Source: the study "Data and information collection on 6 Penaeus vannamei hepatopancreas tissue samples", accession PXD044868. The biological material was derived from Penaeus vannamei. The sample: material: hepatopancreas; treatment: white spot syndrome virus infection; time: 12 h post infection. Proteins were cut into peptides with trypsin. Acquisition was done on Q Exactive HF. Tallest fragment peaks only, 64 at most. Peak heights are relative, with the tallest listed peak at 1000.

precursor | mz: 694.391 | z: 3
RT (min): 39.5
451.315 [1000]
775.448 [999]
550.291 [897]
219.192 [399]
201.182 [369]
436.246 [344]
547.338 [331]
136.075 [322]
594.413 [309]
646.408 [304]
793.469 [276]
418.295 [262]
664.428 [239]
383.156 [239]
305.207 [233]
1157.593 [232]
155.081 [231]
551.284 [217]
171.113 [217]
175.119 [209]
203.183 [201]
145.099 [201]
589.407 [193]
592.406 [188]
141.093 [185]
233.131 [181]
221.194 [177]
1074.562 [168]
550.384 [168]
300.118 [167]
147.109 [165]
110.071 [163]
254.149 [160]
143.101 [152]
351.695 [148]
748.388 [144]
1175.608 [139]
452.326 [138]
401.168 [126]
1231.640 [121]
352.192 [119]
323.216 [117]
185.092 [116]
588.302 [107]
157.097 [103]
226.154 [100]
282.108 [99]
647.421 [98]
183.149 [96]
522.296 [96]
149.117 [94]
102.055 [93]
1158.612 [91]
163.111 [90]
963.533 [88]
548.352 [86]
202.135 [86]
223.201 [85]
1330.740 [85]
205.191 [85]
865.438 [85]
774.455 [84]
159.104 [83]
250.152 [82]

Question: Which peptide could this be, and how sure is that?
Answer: (itraq8)-LEVEPSDTIENVK(itraq8) - 0.99

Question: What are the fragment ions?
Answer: {"y_1": 451.315, "y_2": 550.384, "y_3": 664.428, "y_4": 793.469, "b_1": 418.295, "b_2": 547.338, "b_3": 646.408, "b_4": 775.448, "b_7": 1074.562, "b_8": 1175.608, "b_8-18": 1157.593, "internal PSD-18": 282.108, "internal PSD": 300.118, "internal PSDT": 401.168, "immonium E": 102.055}

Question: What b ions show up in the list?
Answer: b1, b2, b3, b4, b7 and b8.